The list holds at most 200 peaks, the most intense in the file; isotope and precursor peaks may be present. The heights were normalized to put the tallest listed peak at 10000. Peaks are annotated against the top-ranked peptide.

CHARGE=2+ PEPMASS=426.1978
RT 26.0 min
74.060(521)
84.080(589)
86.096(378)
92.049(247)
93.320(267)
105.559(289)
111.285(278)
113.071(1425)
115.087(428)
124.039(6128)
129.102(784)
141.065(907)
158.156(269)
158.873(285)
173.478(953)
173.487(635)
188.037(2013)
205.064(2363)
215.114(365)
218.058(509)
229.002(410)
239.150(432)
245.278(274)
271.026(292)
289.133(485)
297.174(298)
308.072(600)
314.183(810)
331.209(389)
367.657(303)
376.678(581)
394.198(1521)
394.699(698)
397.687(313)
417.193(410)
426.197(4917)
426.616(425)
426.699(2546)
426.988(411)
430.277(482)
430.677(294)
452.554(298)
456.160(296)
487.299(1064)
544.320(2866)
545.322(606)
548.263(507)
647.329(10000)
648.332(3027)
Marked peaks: 331.21: y3 +RGV; 430.28: y4 +V; 487.30: y5 +G; 544.32: y6 +G; 647.33: y7 +C; 397.69: y8++ +M[+15.9949]; 205.06: b2 +GM[+15.9949]; 308.07: b3 +C; 367.66: b8++; 314.18: y3-NH3; 141.07: b2-CH4SO; 394.20: precursor-CH4SO++; 417.19: precursor-H2O++; 426.20: precursor++; 218.06: int CGG; 394.70: precursor-CH4SO++ 13C; 426.70: precursor++ 13C; 545.32: y6 13C; 648.33: y7 13C
Best candidate: GM[+15.9949]CGGVRGV (prob. 99%)
Elemental formula: C32H58N12O11S2 | Precursor error: +2.5 ppm | Share of listed intensity explained: 62% | Bond coverage: 7 of 8 | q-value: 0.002 | Protein: Pre-mRNA-splicing factor 38B (PRPF38B, Q5VTL8)

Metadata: Sample: Homo sapiens. Sample details: run type: fraction series; strain: SK-N-MC expressing HLA-A*02:01; material: cells; health: Ewing sarcoma; treatment: interferon gamma; dose: 100 IU/mL; time: 24 h; extract: HLA class I peptides (bb7.2 immunoprecipitation); fraction: 3. Which protease was used? None; the peptides were measured undigested. The fragmentation method was HCD, and the measurements were made on Orbitrap Fusion.